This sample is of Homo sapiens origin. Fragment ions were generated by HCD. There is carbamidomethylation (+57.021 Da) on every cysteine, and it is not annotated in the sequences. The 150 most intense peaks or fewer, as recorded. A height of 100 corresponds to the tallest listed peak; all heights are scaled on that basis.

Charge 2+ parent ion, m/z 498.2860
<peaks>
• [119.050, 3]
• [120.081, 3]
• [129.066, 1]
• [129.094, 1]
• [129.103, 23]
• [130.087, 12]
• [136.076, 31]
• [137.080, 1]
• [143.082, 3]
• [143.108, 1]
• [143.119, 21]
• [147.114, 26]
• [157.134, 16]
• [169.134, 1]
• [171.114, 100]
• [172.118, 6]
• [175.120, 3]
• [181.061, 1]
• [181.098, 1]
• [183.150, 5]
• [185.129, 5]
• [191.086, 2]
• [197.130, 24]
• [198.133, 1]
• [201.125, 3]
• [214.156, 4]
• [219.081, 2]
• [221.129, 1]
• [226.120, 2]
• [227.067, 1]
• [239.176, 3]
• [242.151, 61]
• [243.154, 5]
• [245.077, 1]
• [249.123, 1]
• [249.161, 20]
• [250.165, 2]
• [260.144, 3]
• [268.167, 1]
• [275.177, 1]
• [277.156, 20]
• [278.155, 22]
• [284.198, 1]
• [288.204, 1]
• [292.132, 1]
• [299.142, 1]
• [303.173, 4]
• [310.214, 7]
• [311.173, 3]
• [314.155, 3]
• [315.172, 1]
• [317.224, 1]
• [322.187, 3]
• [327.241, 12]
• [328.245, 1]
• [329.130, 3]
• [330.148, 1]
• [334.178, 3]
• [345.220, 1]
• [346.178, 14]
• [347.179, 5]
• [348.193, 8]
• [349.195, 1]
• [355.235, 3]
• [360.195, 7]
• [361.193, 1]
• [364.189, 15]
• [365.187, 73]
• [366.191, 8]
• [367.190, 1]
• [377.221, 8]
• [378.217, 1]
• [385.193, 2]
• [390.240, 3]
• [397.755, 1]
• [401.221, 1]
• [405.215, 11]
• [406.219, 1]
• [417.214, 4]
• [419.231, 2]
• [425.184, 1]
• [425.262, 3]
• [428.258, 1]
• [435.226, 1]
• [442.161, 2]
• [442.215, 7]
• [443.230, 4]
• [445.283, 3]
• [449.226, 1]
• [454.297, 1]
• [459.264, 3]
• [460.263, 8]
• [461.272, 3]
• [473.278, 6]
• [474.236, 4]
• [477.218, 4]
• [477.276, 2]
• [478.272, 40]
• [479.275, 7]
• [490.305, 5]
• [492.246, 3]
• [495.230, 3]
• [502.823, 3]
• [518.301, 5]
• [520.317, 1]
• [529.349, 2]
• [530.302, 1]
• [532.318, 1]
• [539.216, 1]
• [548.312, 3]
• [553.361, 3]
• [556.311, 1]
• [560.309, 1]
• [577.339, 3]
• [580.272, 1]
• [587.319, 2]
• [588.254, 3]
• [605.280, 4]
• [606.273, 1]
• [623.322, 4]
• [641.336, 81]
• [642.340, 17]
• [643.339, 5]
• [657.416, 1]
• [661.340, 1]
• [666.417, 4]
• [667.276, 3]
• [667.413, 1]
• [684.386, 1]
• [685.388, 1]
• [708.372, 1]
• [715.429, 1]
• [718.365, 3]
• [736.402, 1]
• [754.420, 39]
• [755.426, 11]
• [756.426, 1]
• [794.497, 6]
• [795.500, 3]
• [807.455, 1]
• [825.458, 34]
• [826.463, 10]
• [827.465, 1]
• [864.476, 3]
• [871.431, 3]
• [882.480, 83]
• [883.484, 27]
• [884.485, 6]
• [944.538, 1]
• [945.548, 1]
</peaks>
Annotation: 147.114 y1, 278.155 y2, 365.187 y3, 478.272 y4, 641.336 y5, 754.420 y6, 825.458 y7, 882.480 y8, 171.114 b2, 242.151 b3, 355.235 b4, 518.301 b5, 129.103 y1-18, 130.087 y1-17, 260.144 y2-18, 347.179 y3-18, 460.263 y4-18, 623.322 y5-18, 807.455 y7-18, 864.476 y8-18, 143.119 a2, 214.156 a3, 327.241 a4, 490.305 a5, 129.066 internal-GA, 157.134 internal-AL-28, 185.129 internal-AL, 191.086 internal-SM-28, 201.125 internal-LS, 219.081 internal-SM, 249.161 internal-LY-28, 277.156 internal-LY, 346.178 internal-YLS-18, 348.193 internal-ALY, 364.189 internal-YLS, 390.240 internal-LYL, 405.215 internal-GALY, 477.276 internal-LYLS, 495.230 internal-YLSM, 136.076 immonium Y, 137.080 immonium Y M+1, 172.118 b2 M+1, 243.154 b3 M+1, 250.165 internal-LY-28 M+1, 328.245 a4 M+1, 349.195 internal-ALY M+1, 366.191 y3 M+1, 406.219 internal-GALY M+1, 479.275 y4 M+1, 642.340 y5 M+1, 643.339 y5 M+2, 755.426 y6 M+1, 756.426 y6 M+2, 826.463 y7 M+1, 827.465 y7 M+2, 883.484 y8 M+1, 884.485 y8 M+2
Leading candidate: LGALYLSMK [high, 99%]
Modifications: none
Bonds covered: 8 of 8
From protein: Pleckstrin (PLEK, P08567)
Protein positions: 126-134
Taxon: Homo sapiens
Measured neutral mass: 994.557 Da
Order not fixed by the main ion series: none